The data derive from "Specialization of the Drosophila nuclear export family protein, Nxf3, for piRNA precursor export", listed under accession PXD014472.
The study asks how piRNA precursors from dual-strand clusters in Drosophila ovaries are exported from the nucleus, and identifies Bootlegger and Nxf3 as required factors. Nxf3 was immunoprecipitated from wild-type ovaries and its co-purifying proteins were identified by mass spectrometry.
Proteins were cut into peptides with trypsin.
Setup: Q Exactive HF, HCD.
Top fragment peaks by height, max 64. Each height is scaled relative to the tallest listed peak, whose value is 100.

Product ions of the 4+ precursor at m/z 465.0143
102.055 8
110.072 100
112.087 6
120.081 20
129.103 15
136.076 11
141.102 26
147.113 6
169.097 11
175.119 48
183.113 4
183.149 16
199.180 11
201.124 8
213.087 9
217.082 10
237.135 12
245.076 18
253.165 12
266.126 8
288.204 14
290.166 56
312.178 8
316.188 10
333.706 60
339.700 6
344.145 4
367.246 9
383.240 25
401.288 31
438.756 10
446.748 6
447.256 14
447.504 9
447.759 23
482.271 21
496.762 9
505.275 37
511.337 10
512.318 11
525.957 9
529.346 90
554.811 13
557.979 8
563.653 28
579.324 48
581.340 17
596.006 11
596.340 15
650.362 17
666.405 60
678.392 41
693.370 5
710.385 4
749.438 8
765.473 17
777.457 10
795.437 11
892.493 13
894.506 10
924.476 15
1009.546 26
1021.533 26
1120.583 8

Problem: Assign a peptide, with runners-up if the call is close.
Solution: APIRPDVVN(deam)EVHQLLR [99%]

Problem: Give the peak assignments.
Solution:
110.072	imm(H)
529.346	y4+
333.706	y5++
666.405	y5+
175.119	y1+
579.324	int. PIRPD
678.392	int. PIRPDV
505.275	y8++
401.288	y3+
563.653	y14+++
141.102	a2+
1009.546	y8+
383.240	y6++
447.759	y7++
482.271	b9++
245.076	int. N(deam)E
650.362	b6+
765.473	y6+
596.340	y15+++ isotope
447.256	y15++++
288.204	y2+
554.811	y9++
237.135	int. VH
512.318	y4-NH3+
596.006	y15+++
169.097	b2+
438.756	y7-H2O++
511.337	y4-H2O+
217.082	int. N(deam)E-CO
447.504	y15++++ isotope
213.087	int. PD
525.957	y13+++
367.246	int. PIR
496.762	y8-NH3++
102.055	imm(E)
266.126	int. HQ
749.438	b7+
112.087	imm(R-NH3)
344.145	int. VN(deam)E
710.385	y12++